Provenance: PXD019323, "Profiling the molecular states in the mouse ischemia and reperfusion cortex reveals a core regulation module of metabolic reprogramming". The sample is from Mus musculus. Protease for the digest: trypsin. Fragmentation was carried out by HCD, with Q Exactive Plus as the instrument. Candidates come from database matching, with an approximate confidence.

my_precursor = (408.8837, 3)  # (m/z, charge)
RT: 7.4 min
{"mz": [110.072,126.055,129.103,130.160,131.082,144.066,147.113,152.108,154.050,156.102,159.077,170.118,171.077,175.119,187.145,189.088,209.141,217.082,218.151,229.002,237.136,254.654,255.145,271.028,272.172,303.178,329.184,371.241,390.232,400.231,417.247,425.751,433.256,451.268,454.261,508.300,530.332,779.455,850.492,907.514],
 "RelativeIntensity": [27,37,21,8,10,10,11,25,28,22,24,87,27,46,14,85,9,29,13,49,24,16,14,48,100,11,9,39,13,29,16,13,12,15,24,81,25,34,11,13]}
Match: SETGAGK[+86.0368]HVPR (0.90)
Mass error: +2.8 ppm | Cleavages seen: 8 of 10 | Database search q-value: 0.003 | Measured neutral mass: 1223.629 Da | Termini: one end was not made by the enzyme
Fragment matches: {"imm. H": 110.072, "int TG-CO": 131.082, "int TG": 159.077, "y1": 175.119, "a2": 189.088, "int HV-CO": 209.141, "b2": 217.082, "int HV": 237.136, "y4(2+)": 254.654, "y2-NH3": 255.145, "y2": 272.172, "y8(3+)": 303.178, "y3": 371.241, "y6(2+)": 390.232, "y7(2+)": 425.751, "int K[+86.0368]HV": 451.268, "y8(2+)": 454.261, "y4": 508.300, "y6": 779.455, "y7": 850.492, "y8": 907.514}